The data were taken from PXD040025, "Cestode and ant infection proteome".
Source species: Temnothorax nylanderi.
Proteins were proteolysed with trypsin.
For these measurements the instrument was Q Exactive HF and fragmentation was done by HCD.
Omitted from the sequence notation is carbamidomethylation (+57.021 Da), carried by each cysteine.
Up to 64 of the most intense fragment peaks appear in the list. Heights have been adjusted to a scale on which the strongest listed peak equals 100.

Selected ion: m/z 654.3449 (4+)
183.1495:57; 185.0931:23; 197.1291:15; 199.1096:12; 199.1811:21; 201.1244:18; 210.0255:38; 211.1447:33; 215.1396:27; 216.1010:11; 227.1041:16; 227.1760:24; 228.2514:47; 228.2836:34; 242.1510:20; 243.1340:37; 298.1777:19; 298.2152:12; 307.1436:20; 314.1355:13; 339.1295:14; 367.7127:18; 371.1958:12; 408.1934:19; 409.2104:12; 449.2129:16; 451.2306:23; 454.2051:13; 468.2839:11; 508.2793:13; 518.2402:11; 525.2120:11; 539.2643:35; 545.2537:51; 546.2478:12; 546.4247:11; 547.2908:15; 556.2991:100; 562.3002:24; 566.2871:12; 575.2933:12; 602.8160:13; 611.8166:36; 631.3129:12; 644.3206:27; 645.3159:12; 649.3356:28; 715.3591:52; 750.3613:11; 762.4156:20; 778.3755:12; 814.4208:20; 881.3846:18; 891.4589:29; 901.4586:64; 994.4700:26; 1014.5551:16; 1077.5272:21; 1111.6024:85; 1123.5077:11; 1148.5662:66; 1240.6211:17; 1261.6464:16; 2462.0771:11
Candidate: LPDHVSLEEGALLEPLSVAVHTCK (near certain)
Formula: C115H188N30O37S; Mass error: +1.2 ppm; Share of listed intensity explained: 72%; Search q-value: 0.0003; Observed mass: 2613.350 Da
Ions assigned:
- 307.1436: y2 +CK
- 408.1934: y3 +T
- 545.2537: y4 +H
- 644.3206: y5 +V
- 715.3591: y6 +A
- 814.4208: y7 +V
- 901.4586: y8 +S
- 451.2306: y8^2
- 1014.5551: y9 +L
- 1111.6024: y10 +P
- 556.2991: y10^2
- 371.1958: y10^3
- 1240.6211: y11 +E
- 211.1447: b2 +LP
- 562.3002: b5 +DHV
- 649.3356: b6 +S
- 762.4156: b7 +L
- 891.4589: b8 +E
- 1077.5272: b10 +EG
- 539.2643: b10^2
- 1148.5662: b11 +A
- 1261.6464: b12 +L
- 547.2908: y10-H2O^2
- 611.8166: y11-H2O^2
- 183.1495: a2
- 298.1777: a3
- 199.1096: internal-EP-CO
- 199.1811: internal-LL-CO
- 201.1244: internal-SL
- 215.1396: internal-LE-CO
- 227.1041: internal-EP
- 227.1760: internal-LL
- 242.1510: internal-GAL
- 243.1340: internal-LE
- 298.2152: internal-ALL
- 449.2129: internal-PDHV
- 468.2839: internal-PLSVA